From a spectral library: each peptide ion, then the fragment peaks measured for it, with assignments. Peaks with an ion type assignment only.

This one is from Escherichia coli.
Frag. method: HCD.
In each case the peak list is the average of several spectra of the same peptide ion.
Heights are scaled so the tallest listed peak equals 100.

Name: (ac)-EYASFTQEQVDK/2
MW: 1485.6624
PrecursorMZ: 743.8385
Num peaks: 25
102.055 11 imm(E)
120.081 18 imm(F)
129.102 21 y1-H2O
130.087 9 y1-NH3
136.076 33 imm(Y)
144.066 16 a1
147.113 20 y1
262.140 23 y2
307.129 100 a2
317.113 53 b2-H2O
335.124 67 b2
361.208 12 y3
388.150 18 b3-H2O
406.161 23 b3
475.182 19 b4-H2O
489.269 17 y4
618.311 22 y5
729.345 11 y6-NH3
734.840 10 p-H2O^2+
746.369 20 y6
847.417 69 y7
994.483 44 y8
1064.496 8 y9-NH3
1081.516 79 y9
1152.552 61 y10
Estimated confidence: very high, 99%

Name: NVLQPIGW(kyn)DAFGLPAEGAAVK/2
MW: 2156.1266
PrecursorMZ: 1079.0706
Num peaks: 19
101.072 11 imm(Q)
147.113 10 y1
186.124 59 a2
214.119 100 b2
327.202 66 b3
445.280 12 y5
455.263 23 b4
573.265 17 PIGW(kyn)D internal
742.410 95 y8
851.942 59 y17^2+
906.964 10 y18-H2O^2+
907.466 20 y18-NH3^2+
912.509 38 b8
1059.576 22 y11
1130.613 20 y12
1245.641 18 b11
1435.709 13 y14
1492.723 28 y15
1702.881 45 y17
Estimated confidence: very high, 99%